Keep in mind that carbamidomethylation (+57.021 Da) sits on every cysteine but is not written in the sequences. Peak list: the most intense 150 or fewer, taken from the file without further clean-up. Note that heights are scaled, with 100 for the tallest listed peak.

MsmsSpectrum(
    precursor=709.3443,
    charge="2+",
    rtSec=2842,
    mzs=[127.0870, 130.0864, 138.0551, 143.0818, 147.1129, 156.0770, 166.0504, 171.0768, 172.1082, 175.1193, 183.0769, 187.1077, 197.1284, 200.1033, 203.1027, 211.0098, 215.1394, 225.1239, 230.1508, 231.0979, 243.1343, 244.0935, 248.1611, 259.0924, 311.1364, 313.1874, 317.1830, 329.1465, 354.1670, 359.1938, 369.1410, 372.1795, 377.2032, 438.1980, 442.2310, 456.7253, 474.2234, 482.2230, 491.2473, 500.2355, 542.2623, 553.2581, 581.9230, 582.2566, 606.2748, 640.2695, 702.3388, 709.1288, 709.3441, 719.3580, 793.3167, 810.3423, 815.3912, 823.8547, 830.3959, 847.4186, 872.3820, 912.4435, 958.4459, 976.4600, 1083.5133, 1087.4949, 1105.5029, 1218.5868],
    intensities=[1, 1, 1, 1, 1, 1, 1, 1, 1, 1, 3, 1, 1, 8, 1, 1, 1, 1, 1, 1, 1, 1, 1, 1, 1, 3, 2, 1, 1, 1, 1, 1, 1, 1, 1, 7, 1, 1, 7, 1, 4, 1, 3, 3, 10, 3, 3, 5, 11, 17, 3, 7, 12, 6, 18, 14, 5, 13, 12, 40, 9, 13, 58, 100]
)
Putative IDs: {"AQLEEQLDNETK": "99%"}
PTMs: none
Theoretical neutral mass: 1416.6733 Da
Mass error: +0.6 ppm
Share of listed intensity explained: 79%
Bonds covered: 10 of 11
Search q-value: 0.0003
Source protein: Myosin-9 (MYH9, P35579)
Protein positions: 1817-1828
Taxon: Homo sapiens
Measured neutral mass: 1416.674 Da
Cleavage: one end was not made by the enzyme
Peaks accounted for: 130.0864 = y1-NH3, 147.1129 = y1, 172.1082 = a2, 183.0769 = b2-NH3, 200.1033 = b2, 203.1027 = int(ET-CO), 215.1394 = int(LE-CO), 225.1239 = int(LE-H2O), 230.1508 = y2-H2O, 231.0979 = int(ET), 243.1343 = int(LE), 244.0935 = int(NE), 248.1611 = y2, 259.0924 = int(EE), 313.1874 = b3, 354.1670 = int(LEE-H2O), 359.1938 = y3-H2O, 372.1795 = int(LEE), 377.2032 = y3, 442.2310 = b4, 474.2234 = y4-NH3, 491.2473 = y4, 500.2355 = int(QLEE), 553.2581 = y9^2, 606.2748 = y5, 702.3388 = y6-NH3, 709.3441 = parent^2, 719.3580 = y6, 830.3959 = y7-NH3, 847.4186 = y7, 958.4459 = y8-H2O, 976.4600 = y8, 1087.4949 = y9-H2O, 1105.5029 = y9, 1218.5868 = y10

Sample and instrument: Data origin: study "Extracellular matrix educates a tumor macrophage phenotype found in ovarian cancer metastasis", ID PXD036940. Organism: Homo sapiens. Sample conditions: clinical group: ovarian cancer metastasis; extract: ECM enrichment, urea solubilization, trypsin digest. Enzymatic digestion was performed using trypsin. Instrument: Q Exactive.